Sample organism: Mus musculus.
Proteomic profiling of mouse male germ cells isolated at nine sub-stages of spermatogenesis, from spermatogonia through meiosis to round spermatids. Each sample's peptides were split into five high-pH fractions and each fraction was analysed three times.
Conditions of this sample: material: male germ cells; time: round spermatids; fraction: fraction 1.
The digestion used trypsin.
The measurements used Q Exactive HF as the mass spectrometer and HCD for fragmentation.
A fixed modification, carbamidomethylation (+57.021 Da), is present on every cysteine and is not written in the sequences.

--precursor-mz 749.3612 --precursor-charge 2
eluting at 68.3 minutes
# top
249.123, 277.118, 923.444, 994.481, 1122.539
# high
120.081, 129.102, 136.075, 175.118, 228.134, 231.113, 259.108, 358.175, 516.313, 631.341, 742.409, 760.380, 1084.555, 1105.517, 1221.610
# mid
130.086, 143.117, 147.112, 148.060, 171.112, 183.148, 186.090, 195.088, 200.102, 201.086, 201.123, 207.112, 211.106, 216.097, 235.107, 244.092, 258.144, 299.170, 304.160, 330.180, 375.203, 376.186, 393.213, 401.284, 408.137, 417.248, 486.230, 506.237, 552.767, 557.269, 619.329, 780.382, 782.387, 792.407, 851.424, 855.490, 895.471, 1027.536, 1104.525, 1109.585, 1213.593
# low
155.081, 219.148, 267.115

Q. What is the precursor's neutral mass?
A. 1496.708 Da, i.e. (m/z − 1.00728) × 2.

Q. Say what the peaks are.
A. 120.081 = immonium F, 136.075 = immonium Y, 175.118 = y1, 200.102 = internal QA, 207.112 = internal AY-CO, 228.134 = internal VQ, 235.107 = internal AY, 249.123 = a2, 259.108 = b2-H2O, 277.118 = b2, 299.170 = internal VQA, 304.160 = y2, 358.175 = b3-H2O, 375.203 = internal FVQ, 376.186 = b3, 408.137 = internal YED, 417.248 = y3, 486.230 = b4-H2O, 516.313 = y4, 552.767 = y9-H2O^2+, 557.269 = b5-H2O, 631.341 = y5, 760.380 = y6, 923.444 = y7, 994.481 = y8, 1104.525 = y9-H2O, 1105.517 = y9-NH3, 1122.539 = y9, 1221.610 = y10

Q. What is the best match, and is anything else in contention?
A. EFVQAYEDVLER
Assignment confidence: very high, 99%
Other candidates: none in contention

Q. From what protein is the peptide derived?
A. Isoform 3 of Microtubule-actin cross-linking factor 1, isoforms 1/2/3/4 (Macf1, Q9QXZ0-3), residues 3 to 14.